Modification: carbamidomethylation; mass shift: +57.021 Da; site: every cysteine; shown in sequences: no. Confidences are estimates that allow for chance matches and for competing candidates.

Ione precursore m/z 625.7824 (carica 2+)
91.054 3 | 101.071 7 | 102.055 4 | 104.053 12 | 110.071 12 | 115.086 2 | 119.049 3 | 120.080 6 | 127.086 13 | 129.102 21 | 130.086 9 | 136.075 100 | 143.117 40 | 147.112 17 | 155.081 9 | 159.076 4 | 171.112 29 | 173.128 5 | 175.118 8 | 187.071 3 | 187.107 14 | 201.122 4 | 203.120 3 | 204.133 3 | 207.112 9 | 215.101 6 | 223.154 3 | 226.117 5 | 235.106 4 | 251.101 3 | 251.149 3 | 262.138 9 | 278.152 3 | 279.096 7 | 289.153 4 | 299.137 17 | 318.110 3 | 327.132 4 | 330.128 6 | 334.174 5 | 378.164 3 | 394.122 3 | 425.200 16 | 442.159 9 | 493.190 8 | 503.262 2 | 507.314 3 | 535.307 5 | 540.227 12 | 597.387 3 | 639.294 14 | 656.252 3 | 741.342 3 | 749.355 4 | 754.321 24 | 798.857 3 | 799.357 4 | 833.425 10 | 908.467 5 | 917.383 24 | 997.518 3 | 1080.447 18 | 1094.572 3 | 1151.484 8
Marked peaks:
* 147.112 = y1
* 262.138 = y2
* 425.200 = y3
* 540.227 = y4
* 639.294 = y5
* 754.321 = y6
* 917.383 = y7
* 1080.447 = y8
* 1151.484 = y9
* 171.112 = b2
* 334.174 = b3
* 129.102 = y1-H2O
* 130.086 = y1-NH3
* 143.117 = a2
* 187.107 = DV-CO internal
* 207.112 = AY-CO internal
* 215.101 = DV internal
* 235.106 = AY internal
* 251.101 = YD-CO internal
* 279.096 = YD internal
* 299.137 = YY-CO internal
* 327.132 = YY internal
* 330.128 = DVD internal
* 378.164 = YDV internal
* 394.122 = DYD internal
* 442.159 = YYD internal
* 493.190 = YDVD internal
* 136.075 = Imm-Y
Putative peptide: VAYYDVDYDK [secure, 99%]
Modified residues: none | Formula: C58H79N11O20 | Calculated mass: 1249.5503 Da | Precursor error: -0.0 ppm | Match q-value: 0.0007 | Species: Sparus aurata | Measured neutral mass: 1249.550 Da

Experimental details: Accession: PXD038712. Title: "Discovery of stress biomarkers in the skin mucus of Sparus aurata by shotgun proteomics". Derived from Sparus aurata. Experimental condition: material: skin mucus; treatment: hypoxia. enzyme=trypsin. For these measurements the instrument was Q Exactive.